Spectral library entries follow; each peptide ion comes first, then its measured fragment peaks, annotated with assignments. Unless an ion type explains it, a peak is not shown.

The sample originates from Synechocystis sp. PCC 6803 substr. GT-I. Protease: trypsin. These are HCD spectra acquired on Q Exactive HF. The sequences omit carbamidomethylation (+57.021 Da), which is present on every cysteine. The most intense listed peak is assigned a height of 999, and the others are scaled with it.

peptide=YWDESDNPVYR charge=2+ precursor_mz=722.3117
136.076	552	immonium Y
159.092	184	immonium W
175.119	149	y1
302.113	62	int(WD)
322.155	485	a2
338.183	83	y2
350.150	210	b2
465.176	120	b3
534.304	232	y4
631.316	50	y5-NH3
648.346	281	y5
763.375	90	y6
850.407	269	y7
961.439	52	y8-H2O
979.446	290	y8
1076.461	22	y9-H2O
1077.461	28	y9-H2O 13C
1094.475	999	y9
1280.548	77	y10
Assignment confidence: firm, 99%

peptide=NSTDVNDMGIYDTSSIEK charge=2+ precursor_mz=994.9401
147.113	58	y1
174.088	160	a2
202.083	401	b2
217.083	72	int(TD)
258.145	83	y2-H2O
276.155	154	y2
285.119	101	b3-H2O
286.103	74	b3-NH3
298.139	65	int(TDV-H2O)
303.130	58	b3
304.114	122	int(STD)
316.151	69	int(TDV)
329.146	71	int(DVN)
389.239	102	y3
400.147	189	b4-H2O
401.128	102	b4-NH3
418.157	559	b4
476.271	172	y4
489.231	130	a5
499.215	123	b5-H2O
517.226	162	b5
563.303	195	y5
631.271	57	b6
664.352	325	y6
729.270	73	b7-NH3
746.293	74	b7
779.379	334	y7
942.441	800	y8
985.931	72	precursor-H2O^2
986.430	100	precursor-NH3^2
1055.527	186	y9
1112.547	999	y10
1243.587	514	y11
1358.617	355	y12
1454.643	62	y13-H2O
1455.642	106	y13-NH3
1472.659	939	y13
1571.726	220	y14
1686.750	221	y15
Assignment confidence: firm, 99%

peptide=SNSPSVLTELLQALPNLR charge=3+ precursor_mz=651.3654
167.082	22	int(SP-H2O)
174.088	22	a2
175.119	84	y1
185.056	26	b2-NH3
185.092	23	int(SP)
200.103	23	int(QA)
202.083	303	b2
212.103	19	int(PN)
227.176	17	int(LL)
231.098	16	int(TE)
242.150	74	int(LQ)
250.153	128	y4^2
266.150	44	int(PSV-H2O)
284.160	54	int(PSV)
289.114	125	b3
313.187	26	int(LQA)
326.171	48	int(LTE-H2O)
344.182	72	int(LTE)
457.264	44	int(LTEL)
482.272	102	y4-NH3
484.278	21	int(ELLQ)
499.299	999	y4
554.258	52	b6-H2O
555.245	23	b6-NH3
572.267	44	b6
612.383	401	y5
627.333	55	int(PSVLTE)
667.340	18	b7-H2O
683.420	645	y6
786.401	19	b8
794.455	101	y7-NH3
811.478	637	y7
897.431	128	b9-H2O
907.537	18	y8-NH3
915.440	79	b9
924.561	208	y8
1010.514	74	b10-H2O
1028.529	80	b10
1037.647	78	y9
1123.607	17	b11-H2O
1141.612	21	b11
1166.687	40	y10
1267.733	79	y11
1380.814	25	y12
Assignment confidence: firm, 99%

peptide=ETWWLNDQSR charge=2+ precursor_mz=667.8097
101.071	20	immonium Q
159.092	999	immonium W
175.119	58	y1
203.103	59	a2
213.087	68	b2-H2O
231.098	69	b2
260.140	23	int(TW-CO)
262.151	52	y2
288.134	24	int(TW)
345.171	50	int(WW-CO)
373.165	66	int(WW)
390.210	143	y3
399.166	169	b3-H2O
417.177	74	b3
459.723	17	y7^2
505.236	75	y4
544.253	18	y8-NH3^2
585.245	49	b4-H2O
602.254	49	y5-NH3
619.280	477	y5
714.349	12	y6-H2O
715.337	23	y6-NH3
732.364	689	y6
901.419	23	y7-NH3
918.443	565	y7
1104.523	142	y8
Assignment confidence: firm, 99%

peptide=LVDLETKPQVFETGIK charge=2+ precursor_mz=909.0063
129.102	156	y1-H2O
130.086	49	y1-NH3
147.113	106	y1
185.165	175	a2
201.124	52	int(DL-CO)
213.160	114	b2
229.118	76	int(DL)
230.150	111	int(TK)
243.134	38	int(LE)
260.197	33	y2
317.218	67	y3
325.187	28	int(PQV)
328.187	416	b3
341.182	29	int(ETK-H2O)
344.182	28	int(LET)
358.161	103	int(DLE)
359.191	28	int(ETK)
413.276	79	a4
418.266	150	y4
441.270	88	b4
457.229	58	int(VDLE)
459.208	53	int(DLET)
509.782	28	y9^2
542.319	43	a5
547.309	58	y5
570.314	113	b5
573.829	32	y10^2
601.297	28	int(PQVFE)
624.354	43	y11^2
653.350	45	b6-H2O
671.360	74	b6
679.867	22	y12-H2O^2
688.873	25	y12^2
694.377	112	y6
745.417	110	y13^2
781.444	36	b7-H2O
793.444	43	y7
799.456	41	b7
802.930	162	y14^2
852.464	44	y15^2
900.002	92	precursor-H2O^2
1000.547	43	y9-H2O
1018.557	999	y9
1123.636	39	b10
1146.652	149	y10
1247.700	241	y11
1358.736	24	y12-H2O
1376.743	132	y12
1399.756	30	b12
1489.832	27	y13
1557.817	29	b14
1604.851	70	y14
Assignment confidence: firm, 99%